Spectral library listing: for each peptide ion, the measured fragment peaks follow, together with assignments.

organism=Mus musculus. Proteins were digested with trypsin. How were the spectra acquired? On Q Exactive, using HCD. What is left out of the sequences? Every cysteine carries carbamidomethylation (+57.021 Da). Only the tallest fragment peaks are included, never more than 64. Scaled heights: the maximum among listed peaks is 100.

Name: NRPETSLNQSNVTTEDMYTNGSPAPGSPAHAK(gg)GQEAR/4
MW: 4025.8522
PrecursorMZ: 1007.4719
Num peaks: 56
284.1624 4
346.1249 6 internal TED
520.7621 7 b9++
555.2674 5 b10-H2O++
560.2806 8 y5
589.8005 17 y10++
598.2937 6 b5
621.2942 6 b11++
621.7930 6 b11++ M+1
670.8320 30 b12++
685.3212 8 b6
710.3583 83 y13++
721.3517 6 b13++
721.8599 6 b13++ M+1
730.9847 6
762.8684 5 b14-H2O++
794.4007 100 y15++
798.4083 35 b7
802.4220 9 y6
837.9138 21 y16++
866.4350 31 y17++
873.4542 7 y7
885.4066 9 b16-NH3++
885.8942 6
893.8999 7 b16++
894.4211 6
912.4603 27 b8
923.4530 28 y18++
923.9412 31
965.9634 6
973.9778 50 y19++
1010.5085 9 y8
1040.5101 22 b9
1055.4998 25 y20++
1056.0065 39 y20++ M+1
1121.0214 18 y21++
1122.0432 6
1127.5394 6 b10
1170.0309 6 y22-NH3++
1178.5779 34
1179.0371 22
1179.5657 22
1241.5747 20 b11
1243.0505 6 y23++
1243.5730 9
1293.5814 20 y24++
1335.5951 6 y25-NH3++
1340.6711 30 b12
1341.6512 18
1344.1248 28 y25++
1419.7076 34 y13
1420.6918 29
1441.7013 7 b13
1542.7670 6 b14
1587.8025 9 y15
1918.8574 6
Conf.: confident

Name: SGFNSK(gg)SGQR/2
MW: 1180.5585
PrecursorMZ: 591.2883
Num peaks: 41
84.0814 24
86.0972 3
87.0559 2 N immonium
120.0811 100 F immonium
129.1026 8
145.0610 9 b2
175.1191 20 y1
177.1027 3
185.1637 2
262.1205 14 internal FN
292.1297 18 b3
303.1780 4 y2
360.1994 20 y3
361.1864 3
388.7035 9 y6++
406.1709 7 b4
417.2120 4 internal SK(gg)S
436.7202 3 y7-H2O++
437.2120 4 y7-NH3++
444.2236 2 internal NSK(gg)
445.7260 10 y7++
447.2323 57 y4
484.7547 3
493.2082 4 b5
510.7485 3 y8-NH3++
519.2633 14 y8++
525.7518 4
534.2650 21
539.2530 4 y9-NH3++
547.7682 4 y9++
554.2603 3
562.7756 12
573.7673 3
582.7746 10 p-NH3++
689.3718 22 y5
709.3384 3
725.3820 3
726.3721 4
776.4005 45 y6
873.4149 15 y7-NH3
890.4457 39 y7
Conf.: confident

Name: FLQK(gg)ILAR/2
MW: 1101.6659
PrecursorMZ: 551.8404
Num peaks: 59
84.0447 24 Q-NH3 immonium
84.0811 52
86.0967 77 L/I immonium
87.0557 11
101.0712 36 Q immonium
110.0715 7
115.0504 4
120.0807 100 F immonium
129.1022 18
130.0651 4
130.0861 2
131.1172 2
133.0428 6
136.0754 17
141.1018 2
147.1127 8
175.1188 28 y1
185.1645 3
200.1385 2
213.1593 2
215.1392 2
218.1494 3
223.1075 3
225.1236 2
233.1645 89 a2
242.1486 3 internal LQ
246.1561 30 y2
261.1591 25 b2
271.1400 2
297.1554 4
354.1761 7
356.2291 11 internal K(gg)I
357.1874 4
359.2400 30 y3
371.2041 3 b3-H2O
384.2520 3
384.7391 15
389.2181 4 b3
412.7592 28
413.2500 36 y6-NH3++
421.7640 8 y6++
449.7936 4
460.7873 10
469.7930 2 y7-NH3++
472.3230 44 y4
478.3091 15 y7++
484.2867 3 internal LQK(gg)
494.8175 20
543.3301 2 p-NH3++
604.3466 8
632.3409 2
714.4620 51 y5
717.4277 2
731.6545 2
744.4341 3 b5
824.5078 3
825.4995 13 y6-NH3
842.5197 96 y6
955.5948 10
Conf.: confident